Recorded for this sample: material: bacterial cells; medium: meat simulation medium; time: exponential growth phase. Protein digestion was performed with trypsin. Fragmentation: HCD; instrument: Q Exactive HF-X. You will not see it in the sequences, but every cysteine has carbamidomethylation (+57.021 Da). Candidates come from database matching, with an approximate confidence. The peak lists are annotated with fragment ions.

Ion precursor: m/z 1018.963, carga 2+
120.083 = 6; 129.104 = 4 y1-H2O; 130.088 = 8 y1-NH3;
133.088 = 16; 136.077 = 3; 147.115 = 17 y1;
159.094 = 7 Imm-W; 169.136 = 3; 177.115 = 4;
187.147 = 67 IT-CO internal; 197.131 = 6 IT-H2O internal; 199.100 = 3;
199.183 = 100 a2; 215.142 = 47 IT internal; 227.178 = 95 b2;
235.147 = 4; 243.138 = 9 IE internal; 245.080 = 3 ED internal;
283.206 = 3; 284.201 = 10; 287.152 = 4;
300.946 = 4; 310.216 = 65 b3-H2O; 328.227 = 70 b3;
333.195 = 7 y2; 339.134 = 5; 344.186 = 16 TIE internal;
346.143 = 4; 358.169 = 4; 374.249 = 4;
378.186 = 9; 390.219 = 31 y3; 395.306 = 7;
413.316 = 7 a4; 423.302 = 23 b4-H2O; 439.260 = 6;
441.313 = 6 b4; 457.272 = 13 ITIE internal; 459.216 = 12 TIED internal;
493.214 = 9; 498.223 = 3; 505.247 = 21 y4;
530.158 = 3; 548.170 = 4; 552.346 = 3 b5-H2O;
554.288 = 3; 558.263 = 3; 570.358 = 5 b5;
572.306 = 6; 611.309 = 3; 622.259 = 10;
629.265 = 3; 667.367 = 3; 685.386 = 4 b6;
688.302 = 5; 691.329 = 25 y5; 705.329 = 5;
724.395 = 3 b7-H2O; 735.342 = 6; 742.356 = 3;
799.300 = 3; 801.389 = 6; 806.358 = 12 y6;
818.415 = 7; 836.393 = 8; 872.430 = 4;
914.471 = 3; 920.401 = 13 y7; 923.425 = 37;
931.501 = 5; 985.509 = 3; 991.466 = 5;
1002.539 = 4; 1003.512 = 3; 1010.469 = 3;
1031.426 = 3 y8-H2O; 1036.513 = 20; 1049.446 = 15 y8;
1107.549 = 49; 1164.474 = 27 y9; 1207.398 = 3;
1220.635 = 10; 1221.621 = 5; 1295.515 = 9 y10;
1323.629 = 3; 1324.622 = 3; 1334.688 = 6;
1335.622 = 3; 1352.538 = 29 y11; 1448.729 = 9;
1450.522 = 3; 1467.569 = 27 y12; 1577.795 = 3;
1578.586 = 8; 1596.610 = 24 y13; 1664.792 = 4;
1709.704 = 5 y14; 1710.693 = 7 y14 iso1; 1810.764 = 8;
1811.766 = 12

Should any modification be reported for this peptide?
No modifications to list.

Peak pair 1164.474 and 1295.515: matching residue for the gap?
Here the gap is 131.041, a match for methionine (M) with its residue mass of 131.040.

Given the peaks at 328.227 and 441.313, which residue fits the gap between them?
It works out to 113.086, which fits leucine or isoleucine (L/I) (residue mass 113.084).

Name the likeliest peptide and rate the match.
IITIEDGMDENDWDGWK
Chance of being right: 99%
Lower-ranked matches: none close

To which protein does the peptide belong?
Enolase (eno, A0AAW9JYH5, Carnobacterium maltaromaticum), residues 286 to 302.

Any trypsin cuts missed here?
Missed sites: 0.

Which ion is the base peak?
Assignment for m/z 199.183: a2, i.e. the first 2 residues (II), charge 1+, minus CO.